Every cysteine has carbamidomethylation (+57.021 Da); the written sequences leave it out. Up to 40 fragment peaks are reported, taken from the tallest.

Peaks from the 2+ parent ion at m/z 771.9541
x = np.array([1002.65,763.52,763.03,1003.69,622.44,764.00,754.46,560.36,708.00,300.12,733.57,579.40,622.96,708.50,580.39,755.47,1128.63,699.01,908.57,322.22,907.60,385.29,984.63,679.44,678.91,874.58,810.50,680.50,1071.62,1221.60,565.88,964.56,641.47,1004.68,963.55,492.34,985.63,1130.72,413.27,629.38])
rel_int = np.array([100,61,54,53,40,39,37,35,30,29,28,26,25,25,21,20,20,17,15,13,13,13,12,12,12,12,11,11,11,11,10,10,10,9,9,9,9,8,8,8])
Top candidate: ALDLKPGDRVLFAK (fairly high)
Mods: none
Elemental formula: C71H119N19O19
Monoisotopic mass: 1541.8930 Da
Error: +0.4 ppm
Bonds covered: 5 of 13
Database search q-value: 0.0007
From protein: Co-chaperonin GroES (groES, A0A1E7YR33)
Protein positions: 56-69
Measured neutral mass: 1541.894 Da
Stretches of unproven order: A1-D3, P6-D8, R9-A13
What each peak is:
ion	m/z
y9	1002.65
p-H2O 2+	763.03
y9 iso1	1003.69
y11 2+	622.44
y5-NH3	560.36
b3	300.12
y6	733.57
b13 2+	699.01
a4	385.29
y9-H2O	984.63
b8	810.50
y10 2+	565.88
y9-H2O iso1	985.63
y10	1130.72
b4	413.27

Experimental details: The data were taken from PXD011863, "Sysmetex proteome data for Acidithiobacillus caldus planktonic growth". The sample was obtained from Acidithiobacillus caldus. Sample conditions: material: planktonic cells. Proteolytic enzyme: trypsin. Spectrometer: LTQ Orbitrap Elite. Fragments were measured at unit resolution, so match them within 0.5 m/z.